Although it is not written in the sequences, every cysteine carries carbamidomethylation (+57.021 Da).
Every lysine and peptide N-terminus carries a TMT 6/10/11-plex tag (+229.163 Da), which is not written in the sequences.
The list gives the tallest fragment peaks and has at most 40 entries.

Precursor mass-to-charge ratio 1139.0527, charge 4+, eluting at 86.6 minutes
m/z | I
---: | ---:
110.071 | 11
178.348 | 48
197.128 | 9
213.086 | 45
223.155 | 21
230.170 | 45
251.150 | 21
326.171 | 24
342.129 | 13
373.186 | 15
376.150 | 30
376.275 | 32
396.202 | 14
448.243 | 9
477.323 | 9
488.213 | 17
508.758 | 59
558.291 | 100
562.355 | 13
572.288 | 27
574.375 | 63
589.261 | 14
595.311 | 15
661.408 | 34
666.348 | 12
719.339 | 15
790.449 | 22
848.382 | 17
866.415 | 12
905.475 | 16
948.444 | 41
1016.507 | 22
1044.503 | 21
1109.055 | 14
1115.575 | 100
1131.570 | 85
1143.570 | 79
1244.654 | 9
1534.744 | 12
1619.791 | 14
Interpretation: SESGEEM(+15.99)LVPFQDTPVEVEQNTELPDYLPEDESPTK (prob. 90%)
Monoisotopic mass: 4552.1620 Da
Precursor mass error: +4.3 ppm
Cleavages seen: 11 of 35
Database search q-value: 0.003
From protein: Armadillo repeat-containing protein 1 (ARMC1, Q9NVT9)
Protein positions: 214-249
Precursor neutral mass: 4552.182 Da
Residues the ladder does not order: S1-E5, M7-L24, P25-Y27, P29-E30
Identified fragments:
ion	m/z
intact tag	230.170
int(PVE)	326.171
int(PED)	342.129
int(PFQ)	373.186
int(PDY)	376.150
y1	376.275
y2	477.323
int(PFQD)	488.213
y7-H2O^2+	508.758
b4-H2O	572.288
y3	574.375
int(PFQDT)	589.261
y4	661.408
b5	719.339
y5	790.449
b6	848.382
y6	905.475
y7-H2O	1016.507
b8-CH4SO	1044.503
y8	1131.570
b9-CH4SO	1143.570
y9	1244.654
y12	1619.791

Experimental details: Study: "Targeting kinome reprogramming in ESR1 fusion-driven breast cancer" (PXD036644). Organisms in this study: Homo sapiens and Mus musculus. Sample details: material: patient-derived xenograft tumor; clinical group: ER-positive breast cancer; fraction: 05. Digestion of the proteins employed trypsin. Instrument: LTQ Orbitrap; fragmentation: HCD.